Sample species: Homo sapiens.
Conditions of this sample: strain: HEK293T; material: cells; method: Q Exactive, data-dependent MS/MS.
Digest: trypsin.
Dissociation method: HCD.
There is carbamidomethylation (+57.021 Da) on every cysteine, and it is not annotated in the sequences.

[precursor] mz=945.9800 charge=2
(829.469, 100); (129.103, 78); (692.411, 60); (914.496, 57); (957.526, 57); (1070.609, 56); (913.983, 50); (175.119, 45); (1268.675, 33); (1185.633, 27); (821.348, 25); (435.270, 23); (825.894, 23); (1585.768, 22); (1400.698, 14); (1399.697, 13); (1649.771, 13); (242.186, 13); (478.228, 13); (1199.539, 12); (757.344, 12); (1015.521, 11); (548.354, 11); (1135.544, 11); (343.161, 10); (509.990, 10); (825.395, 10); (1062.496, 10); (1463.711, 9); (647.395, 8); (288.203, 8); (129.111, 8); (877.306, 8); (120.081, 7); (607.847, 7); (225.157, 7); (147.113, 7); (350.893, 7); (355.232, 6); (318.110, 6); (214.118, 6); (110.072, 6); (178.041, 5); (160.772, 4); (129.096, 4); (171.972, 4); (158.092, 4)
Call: LKGEMM[Oxidation]DLQHGSLFLR (0.55) / LKGEM[Oxidation]MDLQHGSLFLR (0.45)
Protein's organism: Homo sapiens
Assigned peaks under the best match: 110.072 imm H | 120.081 imm F | 158.092 y1-NH3 | 175.119 y1 | 225.157 b2-NH3 | 242.186 b2 | 288.203 y2 | 318.110 GEM internal | 435.270 y3 | 548.354 y4 | 692.411 y6 | 821.348 b7 | 825.395 y14++ | 829.469 y7 | 913.983 prec-CH4SO++ | 957.526 y8 | 1062.496 b9 | 1070.609 y9 | 1185.633 y10 | 1199.539 b10 | 1268.675 y11-CH4SO | 1463.711 y12 | 1585.768 y14-CH4SO | 1649.771 y14